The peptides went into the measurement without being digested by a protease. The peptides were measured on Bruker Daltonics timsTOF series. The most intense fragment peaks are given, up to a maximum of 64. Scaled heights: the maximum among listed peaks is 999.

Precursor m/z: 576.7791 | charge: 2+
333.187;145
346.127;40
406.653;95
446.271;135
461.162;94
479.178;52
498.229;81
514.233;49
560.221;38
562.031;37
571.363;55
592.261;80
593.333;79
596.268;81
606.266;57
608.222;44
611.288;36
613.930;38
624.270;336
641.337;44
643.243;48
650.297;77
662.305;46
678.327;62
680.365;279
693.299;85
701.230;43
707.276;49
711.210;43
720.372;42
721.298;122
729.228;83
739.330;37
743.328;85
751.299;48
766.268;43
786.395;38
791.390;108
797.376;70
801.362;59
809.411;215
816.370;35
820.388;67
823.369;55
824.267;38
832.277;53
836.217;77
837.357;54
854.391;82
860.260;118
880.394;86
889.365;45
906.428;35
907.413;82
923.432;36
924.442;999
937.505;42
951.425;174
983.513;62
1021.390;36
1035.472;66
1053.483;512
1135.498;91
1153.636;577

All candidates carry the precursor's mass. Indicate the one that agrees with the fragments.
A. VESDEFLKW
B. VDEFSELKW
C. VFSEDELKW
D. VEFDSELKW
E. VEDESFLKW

Answer: E (VEDESFLKW). b and y ions with a match: 8 for A, 6 for B, 6 for C, 6 for D and 10 for E.

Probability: 0.99
Peaks accounted for: y_7 = 924.442 | y_8 = 1053.483 | y_5 = 680.365 | y_6 = 809.411 | y_2 = 333.187 | y_3 = 446.271 | y_6-H2O = 791.390 | y_7-NH3 = 907.413 | y_4 = 593.333 | b_7 = 820.388 | y_8-H2O = 1035.472 | DESF internal = 479.178 | b_6 = 707.276 | b_5 = 560.221 | y_7-H2O = 906.428